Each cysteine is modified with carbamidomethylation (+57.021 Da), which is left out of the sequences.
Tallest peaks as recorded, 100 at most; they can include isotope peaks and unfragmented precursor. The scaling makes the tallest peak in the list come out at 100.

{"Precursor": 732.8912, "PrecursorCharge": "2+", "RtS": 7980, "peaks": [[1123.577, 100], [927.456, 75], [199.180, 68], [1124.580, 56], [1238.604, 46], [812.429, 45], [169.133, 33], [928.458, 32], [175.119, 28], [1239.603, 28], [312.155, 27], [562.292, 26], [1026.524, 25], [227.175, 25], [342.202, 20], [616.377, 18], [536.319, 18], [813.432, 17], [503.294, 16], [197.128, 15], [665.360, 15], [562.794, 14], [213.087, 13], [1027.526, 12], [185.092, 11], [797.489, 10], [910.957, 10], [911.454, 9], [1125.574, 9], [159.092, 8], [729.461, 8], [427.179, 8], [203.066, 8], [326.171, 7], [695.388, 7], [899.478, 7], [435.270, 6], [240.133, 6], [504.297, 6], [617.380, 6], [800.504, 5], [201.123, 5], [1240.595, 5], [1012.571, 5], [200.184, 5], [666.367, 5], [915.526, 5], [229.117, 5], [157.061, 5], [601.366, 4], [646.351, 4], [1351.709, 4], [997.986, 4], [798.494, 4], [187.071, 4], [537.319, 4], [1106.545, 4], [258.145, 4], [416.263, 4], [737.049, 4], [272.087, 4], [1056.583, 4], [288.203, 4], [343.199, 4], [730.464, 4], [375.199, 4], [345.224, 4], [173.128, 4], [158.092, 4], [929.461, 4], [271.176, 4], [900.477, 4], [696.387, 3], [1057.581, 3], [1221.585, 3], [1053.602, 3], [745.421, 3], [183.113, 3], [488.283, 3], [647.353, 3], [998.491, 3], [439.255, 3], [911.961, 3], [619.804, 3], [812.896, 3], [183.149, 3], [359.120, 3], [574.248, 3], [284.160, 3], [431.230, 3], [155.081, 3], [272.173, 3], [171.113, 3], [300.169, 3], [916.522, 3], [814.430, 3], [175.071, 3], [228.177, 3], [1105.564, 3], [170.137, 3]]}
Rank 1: LLDPVDFETFLR
Estimated probability: 99%
Modified residues: none
Precursor error: +1.2 ppm
Explained intensity: 75%
Backbone bonds with an ion: 10 of 11
From protein: Recombinase XerC (SPO3129, Q5LNS4)
Organism: Ruegeria pomeroyi
Order not fixed by the main ion series: none
Fragment matches: 158.092 = y_1-NH3 | 169.133 = int PV-CO | 170.137 = int PV-CO isotope | 175.119 = y_1 | 185.092 = int DP-CO | 197.128 = int PV | 199.180 = a_2 | 200.184 = a_2 isotope | 201.123 = int LD-CO | 213.087 = int DP | 227.175 = b_2 | 228.177 = b_2 isotope | 229.117 = int LD | 271.176 = y_2-NH3 | 288.203 = y_2 | 312.155 = int DPV | 326.171 = int LDP | 342.202 = b_3 | 427.179 = int DPVD | 435.270 = y_3 | 439.255 = b_4 | 536.319 = y_4 | 537.319 = y_4 isotope | 562.292 = y_9 2+ | 562.794 = y_9 2+ isotope | 619.804 = y_10 2+ | 665.360 = y_5 | 666.367 = y_5 isotope | 812.429 = y_6 | 813.432 = y_6 isotope | 814.430 = y_6 2nd isotope | 927.456 = y_7 | 928.458 = y_7 isotope | 929.461 = y_7 2nd isotope | 1026.524 = y_8 | 1027.526 = y_8 isotope | 1105.564 = y_9-H2O | 1106.545 = y_9-NH3 | 1123.577 = y_9 | 1124.580 = y_9 isotope | 1125.574 = y_9 2nd isotope | 1221.585 = y_10-NH3 | 1238.604 = y_10 | 1239.603 = y_10 isotope

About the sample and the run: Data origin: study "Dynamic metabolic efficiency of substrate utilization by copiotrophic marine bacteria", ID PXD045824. Species in the dataset: Alteromonas macleodii and Ruegeria pomeroyi DSS-3. Experimental condition: strain: DSS-3; material: cells; medium: glucose + acetate. Enzyme used for proteolysis: trypsin. Mass spectrometer used: Orbitrap Fusion.